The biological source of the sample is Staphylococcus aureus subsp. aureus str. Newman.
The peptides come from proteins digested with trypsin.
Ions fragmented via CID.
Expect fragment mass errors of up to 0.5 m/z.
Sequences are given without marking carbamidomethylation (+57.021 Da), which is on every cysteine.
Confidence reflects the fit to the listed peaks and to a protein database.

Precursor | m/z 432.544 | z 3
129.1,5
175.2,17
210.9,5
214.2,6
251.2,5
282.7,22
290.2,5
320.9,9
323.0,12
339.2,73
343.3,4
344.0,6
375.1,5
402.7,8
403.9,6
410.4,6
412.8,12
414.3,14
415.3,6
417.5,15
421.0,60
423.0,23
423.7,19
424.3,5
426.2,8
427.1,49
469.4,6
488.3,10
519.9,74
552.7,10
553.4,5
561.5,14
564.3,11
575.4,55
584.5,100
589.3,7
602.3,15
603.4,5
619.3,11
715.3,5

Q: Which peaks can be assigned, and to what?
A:
m/z 175.2: y(1)
m/z 290.2: y(2)
m/z 427.1: y(3)
m/z 214.2: y(3)++
m/z 564.3: y(4)
m/z 282.7: y(4)++
m/z 339.2: y(5)++
m/z 403.9: y(6)++
m/z 469.4: y(7)++
m/z 519.9: y(8)++
m/z 584.5: y(9)++
m/z 619.3: b(5)
m/z 561.5: b(9)++
m/z 575.4: y(9)-H2O++
m/z 715.3: b(6)-NH3
m/z 426.2: b(7)-H2O++

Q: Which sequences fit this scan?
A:
- KETMEIHHDR (confidence 0.99)

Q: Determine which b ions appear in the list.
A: b5 and b9.

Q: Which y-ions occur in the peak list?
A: y1, y2, y3, y4, y5, y6, y7, y8 and y9.